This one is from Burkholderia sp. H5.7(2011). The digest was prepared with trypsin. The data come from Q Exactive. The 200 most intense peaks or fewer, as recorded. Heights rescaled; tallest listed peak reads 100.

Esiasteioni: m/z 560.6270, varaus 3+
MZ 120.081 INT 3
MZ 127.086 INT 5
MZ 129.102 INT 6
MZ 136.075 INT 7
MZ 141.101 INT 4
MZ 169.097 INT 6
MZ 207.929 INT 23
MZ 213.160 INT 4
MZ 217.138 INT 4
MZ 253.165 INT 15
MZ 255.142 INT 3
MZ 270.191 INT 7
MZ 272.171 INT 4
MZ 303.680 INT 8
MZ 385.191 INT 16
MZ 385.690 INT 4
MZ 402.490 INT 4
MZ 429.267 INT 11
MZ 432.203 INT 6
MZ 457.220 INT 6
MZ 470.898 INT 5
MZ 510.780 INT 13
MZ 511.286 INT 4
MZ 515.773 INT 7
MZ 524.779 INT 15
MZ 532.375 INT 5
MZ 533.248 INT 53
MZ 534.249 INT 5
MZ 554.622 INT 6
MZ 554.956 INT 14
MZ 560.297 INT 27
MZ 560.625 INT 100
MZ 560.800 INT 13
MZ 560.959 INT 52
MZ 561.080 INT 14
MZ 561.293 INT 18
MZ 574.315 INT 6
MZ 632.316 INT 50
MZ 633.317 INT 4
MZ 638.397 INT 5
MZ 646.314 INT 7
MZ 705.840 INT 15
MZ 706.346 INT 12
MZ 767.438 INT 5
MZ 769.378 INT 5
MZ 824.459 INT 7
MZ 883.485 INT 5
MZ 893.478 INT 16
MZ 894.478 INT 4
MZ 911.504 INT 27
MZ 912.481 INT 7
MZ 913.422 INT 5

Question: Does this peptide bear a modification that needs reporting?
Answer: Yes, as follows: carbamidomethylation on C13.

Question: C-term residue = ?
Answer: Arginine (R)

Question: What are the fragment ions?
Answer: precursor+++ = 560.63 | y4 = 533.25 | precursor+++ isotope = 560.96 | y5 = 632.32 | precursor+++ 2nd isotope = 561.29 | y6++ = 385.19 | b9-H2O = 893.48 | b2-NH3 = 253.17 | y13++ = 705.84 | b10++ = 524.78 | y13++ isotope = 706.35 | b10-H2O++ = 515.77 | b8 = 824.46 | b2 = 270.19 | y8++ = 457.22 | precursor-H2O+++ = 554.62 | b11++ = 574.32 | internal PA = 169.10 | y3 = 432.20 | b7 = 767.44 | y6 = 769.38 | y13+++ = 470.90 | b6 = 638.40 | b2-NH3++ = 127.09 | y4 isotope = 534.25 | y8 = 913.42 | y5 isotope = 633.32 | b9-H2O isotope = 894.48 | y2 = 272.17 | internal PA-CO = 141.10 | y6++ isotope = 385.69 | y2-NH3 = 255.14

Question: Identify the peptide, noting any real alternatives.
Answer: LRPALSEGSHVTC[Carbamidomethyl]PR, high